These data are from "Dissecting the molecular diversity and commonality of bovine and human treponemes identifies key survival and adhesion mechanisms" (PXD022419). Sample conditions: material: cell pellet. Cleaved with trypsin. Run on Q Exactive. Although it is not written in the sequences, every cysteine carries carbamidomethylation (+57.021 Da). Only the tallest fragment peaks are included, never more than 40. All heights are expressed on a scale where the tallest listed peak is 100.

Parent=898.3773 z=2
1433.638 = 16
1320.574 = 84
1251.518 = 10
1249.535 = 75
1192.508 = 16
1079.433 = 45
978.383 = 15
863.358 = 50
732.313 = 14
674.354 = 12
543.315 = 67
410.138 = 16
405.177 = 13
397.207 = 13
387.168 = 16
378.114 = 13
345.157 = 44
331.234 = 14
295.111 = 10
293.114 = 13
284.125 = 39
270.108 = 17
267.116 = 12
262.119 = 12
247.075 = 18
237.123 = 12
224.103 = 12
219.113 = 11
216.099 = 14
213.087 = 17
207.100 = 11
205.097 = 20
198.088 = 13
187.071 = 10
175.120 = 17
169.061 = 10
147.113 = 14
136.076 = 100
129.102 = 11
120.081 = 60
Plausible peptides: {"EGTYMDMMYMPDALK": "90%"}
Chemical formula: C77H118N16O25S4
Calculated mass: 1794.7337 Da
Precursor mass error: +3.5 ppm
Explained intensity: 34%
Bonds covered: 5 of 14
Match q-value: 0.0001
From protein: NAD-dependent epimerase/dehydratase domain-containing protein (HMPREF9195_00877, A0AA87NRU9)
Residues: 206-220
Order not fixed by the main ion series: E1-G2, T3-Y9, P11-D12, A13-L14
Peak labels:
- 147.113: y1
- 331.234: y3
- 543.315: y5
- 674.354: y6
- 187.071: b2
- 129.102: y1-H2O
- 169.061: b2-H2O
- 270.108: b3-H2O
- 284.125: int. PDA
- 378.114: int. MDM
- 397.207: int. PDAL
- 410.138: int. YMD
- 136.076: immonium Y
Apparently also in the isolation window: FGGTIAGLTDMYSCFR (2+), giving y1 175.120, b2 205.097, b3 262.119, y5 732.313, y6 863.358, y7 978.383, y8 1079.433, y9 1192.508, y10 1249.535, y11 1320.574